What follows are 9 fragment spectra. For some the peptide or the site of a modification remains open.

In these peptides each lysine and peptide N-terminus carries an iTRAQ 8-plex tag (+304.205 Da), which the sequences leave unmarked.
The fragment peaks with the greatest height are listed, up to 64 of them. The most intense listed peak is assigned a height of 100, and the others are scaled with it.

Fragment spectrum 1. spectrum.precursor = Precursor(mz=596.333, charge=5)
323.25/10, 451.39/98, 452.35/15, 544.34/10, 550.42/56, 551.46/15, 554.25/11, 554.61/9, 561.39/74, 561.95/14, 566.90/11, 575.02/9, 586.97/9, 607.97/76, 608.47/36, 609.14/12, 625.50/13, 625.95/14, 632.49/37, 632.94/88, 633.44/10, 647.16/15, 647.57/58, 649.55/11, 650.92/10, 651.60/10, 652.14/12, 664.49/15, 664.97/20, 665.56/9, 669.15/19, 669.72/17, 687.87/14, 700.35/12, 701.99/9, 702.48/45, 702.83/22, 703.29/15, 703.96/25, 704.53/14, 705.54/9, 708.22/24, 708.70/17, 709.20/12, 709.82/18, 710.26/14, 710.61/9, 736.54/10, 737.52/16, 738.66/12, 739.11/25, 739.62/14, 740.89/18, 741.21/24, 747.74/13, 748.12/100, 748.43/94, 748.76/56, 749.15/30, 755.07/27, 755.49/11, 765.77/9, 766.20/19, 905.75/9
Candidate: unknown

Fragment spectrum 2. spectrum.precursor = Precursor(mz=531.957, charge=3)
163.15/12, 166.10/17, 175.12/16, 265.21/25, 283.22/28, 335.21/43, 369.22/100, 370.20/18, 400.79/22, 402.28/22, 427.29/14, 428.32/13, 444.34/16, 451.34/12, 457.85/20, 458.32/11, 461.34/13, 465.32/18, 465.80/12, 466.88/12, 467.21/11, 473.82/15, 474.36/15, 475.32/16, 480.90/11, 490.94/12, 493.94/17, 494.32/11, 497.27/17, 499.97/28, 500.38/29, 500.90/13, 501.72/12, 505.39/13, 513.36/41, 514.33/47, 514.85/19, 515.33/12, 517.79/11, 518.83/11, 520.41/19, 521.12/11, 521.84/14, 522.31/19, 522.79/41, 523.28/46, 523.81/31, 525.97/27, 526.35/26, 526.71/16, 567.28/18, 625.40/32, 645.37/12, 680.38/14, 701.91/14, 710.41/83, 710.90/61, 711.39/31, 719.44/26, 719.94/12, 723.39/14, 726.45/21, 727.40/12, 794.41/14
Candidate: RLPENLYNDR
Match confidence: 0.60
Interpreted peaks: {"y1": 175.12, "y4": 567.28, "y5": 680.38, "y6": 794.41, "b1": 461.34, "b4++": 400.79, "b5++": 457.85, "b6++": 514.33, "b9++": 710.41}

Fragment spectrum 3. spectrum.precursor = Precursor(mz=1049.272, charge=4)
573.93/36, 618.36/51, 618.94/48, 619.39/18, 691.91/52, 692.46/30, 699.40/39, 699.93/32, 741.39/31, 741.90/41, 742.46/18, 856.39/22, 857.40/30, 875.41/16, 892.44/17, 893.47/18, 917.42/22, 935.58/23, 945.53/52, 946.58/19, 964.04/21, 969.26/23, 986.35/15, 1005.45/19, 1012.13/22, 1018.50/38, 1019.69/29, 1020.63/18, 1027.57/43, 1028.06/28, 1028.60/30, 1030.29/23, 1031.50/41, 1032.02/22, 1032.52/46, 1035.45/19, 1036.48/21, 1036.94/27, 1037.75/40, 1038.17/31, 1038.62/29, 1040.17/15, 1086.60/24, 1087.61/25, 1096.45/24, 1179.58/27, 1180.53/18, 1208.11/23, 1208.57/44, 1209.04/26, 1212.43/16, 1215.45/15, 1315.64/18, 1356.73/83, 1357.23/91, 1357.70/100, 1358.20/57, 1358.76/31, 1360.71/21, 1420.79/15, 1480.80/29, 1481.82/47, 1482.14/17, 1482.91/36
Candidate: no reliable match

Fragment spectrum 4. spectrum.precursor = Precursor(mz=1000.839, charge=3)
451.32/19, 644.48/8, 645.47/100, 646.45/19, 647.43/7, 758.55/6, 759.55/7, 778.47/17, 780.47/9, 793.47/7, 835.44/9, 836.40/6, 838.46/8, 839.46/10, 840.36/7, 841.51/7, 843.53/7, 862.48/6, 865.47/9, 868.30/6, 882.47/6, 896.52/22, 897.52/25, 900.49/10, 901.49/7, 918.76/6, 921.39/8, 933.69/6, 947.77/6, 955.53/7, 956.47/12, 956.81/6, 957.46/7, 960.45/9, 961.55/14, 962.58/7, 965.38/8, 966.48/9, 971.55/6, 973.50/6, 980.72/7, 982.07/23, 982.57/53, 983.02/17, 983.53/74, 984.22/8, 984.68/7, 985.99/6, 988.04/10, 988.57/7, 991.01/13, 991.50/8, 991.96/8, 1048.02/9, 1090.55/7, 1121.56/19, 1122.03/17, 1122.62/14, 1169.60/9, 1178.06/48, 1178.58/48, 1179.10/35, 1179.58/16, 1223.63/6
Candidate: not identified

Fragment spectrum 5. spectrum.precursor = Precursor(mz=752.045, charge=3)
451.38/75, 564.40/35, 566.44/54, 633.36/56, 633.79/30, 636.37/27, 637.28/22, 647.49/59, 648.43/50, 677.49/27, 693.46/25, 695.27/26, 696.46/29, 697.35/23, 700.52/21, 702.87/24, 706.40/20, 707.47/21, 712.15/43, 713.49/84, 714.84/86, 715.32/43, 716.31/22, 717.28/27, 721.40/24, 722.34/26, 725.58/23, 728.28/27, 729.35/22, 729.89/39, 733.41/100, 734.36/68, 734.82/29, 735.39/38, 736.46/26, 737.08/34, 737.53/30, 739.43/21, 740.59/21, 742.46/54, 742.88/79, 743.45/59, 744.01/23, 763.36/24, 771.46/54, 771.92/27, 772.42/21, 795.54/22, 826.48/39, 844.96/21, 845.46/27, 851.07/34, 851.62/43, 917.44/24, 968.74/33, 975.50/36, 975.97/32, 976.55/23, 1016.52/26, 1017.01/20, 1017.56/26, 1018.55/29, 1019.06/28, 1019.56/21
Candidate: MGAPESGMAEYLFDK
Match confidence: 0.90
Mods: only the fixed ones
Interpreted peaks: {"y1": 451.38, "y2": 566.44, "y3": 713.49, "y4": 826.48, "b3": 564.40, "b10++": 633.36, "b11++": 714.84, "b12++": 771.46, "b13++": 844.96, "y3-NH3": 696.46}

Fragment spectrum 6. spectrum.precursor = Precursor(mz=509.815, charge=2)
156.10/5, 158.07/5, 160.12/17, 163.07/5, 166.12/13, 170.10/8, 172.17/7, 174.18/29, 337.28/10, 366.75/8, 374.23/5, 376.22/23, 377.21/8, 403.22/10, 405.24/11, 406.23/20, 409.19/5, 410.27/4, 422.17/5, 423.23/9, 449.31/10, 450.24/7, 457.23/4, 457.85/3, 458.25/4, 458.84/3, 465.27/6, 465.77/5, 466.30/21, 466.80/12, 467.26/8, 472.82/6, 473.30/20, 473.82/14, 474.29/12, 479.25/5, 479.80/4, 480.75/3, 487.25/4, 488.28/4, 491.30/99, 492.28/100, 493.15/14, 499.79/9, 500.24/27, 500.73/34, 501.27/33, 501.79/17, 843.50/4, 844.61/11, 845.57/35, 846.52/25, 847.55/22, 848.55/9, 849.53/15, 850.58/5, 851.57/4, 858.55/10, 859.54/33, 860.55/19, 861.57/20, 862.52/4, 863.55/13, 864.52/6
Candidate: unidentified

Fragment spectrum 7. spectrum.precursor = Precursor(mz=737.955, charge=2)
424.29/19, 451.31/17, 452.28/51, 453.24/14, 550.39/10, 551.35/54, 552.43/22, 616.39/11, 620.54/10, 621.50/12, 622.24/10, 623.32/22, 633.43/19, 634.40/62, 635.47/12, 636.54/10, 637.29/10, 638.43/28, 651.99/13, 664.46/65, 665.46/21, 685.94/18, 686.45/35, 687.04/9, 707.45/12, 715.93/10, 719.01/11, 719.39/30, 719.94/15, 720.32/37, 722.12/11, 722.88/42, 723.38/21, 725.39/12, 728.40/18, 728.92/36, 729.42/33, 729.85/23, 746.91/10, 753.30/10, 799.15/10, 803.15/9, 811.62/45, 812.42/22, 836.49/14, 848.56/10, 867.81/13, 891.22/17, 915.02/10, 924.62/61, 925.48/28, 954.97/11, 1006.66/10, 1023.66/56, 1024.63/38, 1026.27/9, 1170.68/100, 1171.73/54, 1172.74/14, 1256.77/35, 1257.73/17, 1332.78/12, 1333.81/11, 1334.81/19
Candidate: FVIATSTK
Match confidence: 0.90
Mods: only the fixed ones
Interpreted peaks: {"y1": 451.31, "y2": 552.43, "y5": 811.62, "y6": 924.62, "y7": 1023.66, "b1": 452.28, "b2": 551.35, "b3": 664.46, "b5": 836.49, "a1": 424.29, "y7-NH3 or b7-H2O": 1006.66, "p-H2O++": 728.92, "b1 iso1": 453.24, "b3 iso1": 665.46, "y6 iso1": 925.48}

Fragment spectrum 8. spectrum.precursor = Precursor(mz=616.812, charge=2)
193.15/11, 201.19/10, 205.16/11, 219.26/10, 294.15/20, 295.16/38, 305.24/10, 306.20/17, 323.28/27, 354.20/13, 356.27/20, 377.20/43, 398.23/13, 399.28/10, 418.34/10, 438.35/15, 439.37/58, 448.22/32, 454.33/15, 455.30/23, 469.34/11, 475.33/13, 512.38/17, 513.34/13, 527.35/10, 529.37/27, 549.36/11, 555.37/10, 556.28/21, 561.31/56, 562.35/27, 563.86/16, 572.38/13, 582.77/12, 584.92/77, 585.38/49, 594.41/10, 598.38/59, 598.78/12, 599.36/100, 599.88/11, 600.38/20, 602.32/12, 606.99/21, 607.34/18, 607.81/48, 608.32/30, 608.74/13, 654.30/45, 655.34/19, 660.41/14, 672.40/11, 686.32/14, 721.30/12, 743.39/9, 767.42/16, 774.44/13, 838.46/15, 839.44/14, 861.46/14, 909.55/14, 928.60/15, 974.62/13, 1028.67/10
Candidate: unassigned

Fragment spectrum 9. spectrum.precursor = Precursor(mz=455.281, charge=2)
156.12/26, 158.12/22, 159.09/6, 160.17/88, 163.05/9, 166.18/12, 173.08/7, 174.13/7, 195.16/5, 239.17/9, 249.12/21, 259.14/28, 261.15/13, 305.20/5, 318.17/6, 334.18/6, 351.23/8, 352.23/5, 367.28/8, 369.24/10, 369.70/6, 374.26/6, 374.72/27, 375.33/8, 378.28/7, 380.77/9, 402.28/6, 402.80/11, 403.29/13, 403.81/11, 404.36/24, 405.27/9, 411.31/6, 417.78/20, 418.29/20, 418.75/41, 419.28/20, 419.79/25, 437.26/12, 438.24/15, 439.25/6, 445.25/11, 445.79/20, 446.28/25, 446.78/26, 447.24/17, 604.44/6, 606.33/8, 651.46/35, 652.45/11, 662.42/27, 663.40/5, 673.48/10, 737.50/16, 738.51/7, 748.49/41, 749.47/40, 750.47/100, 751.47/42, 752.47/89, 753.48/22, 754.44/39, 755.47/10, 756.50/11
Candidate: not identified

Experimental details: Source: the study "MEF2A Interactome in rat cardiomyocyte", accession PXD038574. The sample is from Rattus norvegicus. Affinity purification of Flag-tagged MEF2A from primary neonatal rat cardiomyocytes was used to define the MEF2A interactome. Sample conditions: strain: Sprague Dawley; material: primary neonatal cardiomyocytes; treatment: anti-Flag immunoprecipitation; medium: DMEM/F12 with 10% fetal bovine serum; mixed conditions: 3 Flag-MEF2A transfected and 3 non-transfected control IPs. Peptides were generated by digestion with trypsin. Acquisition details: instrument Orbitrap Fusion, fragmentation CID. Fragments were measured at unit resolution, so match them within 0.5 m/z.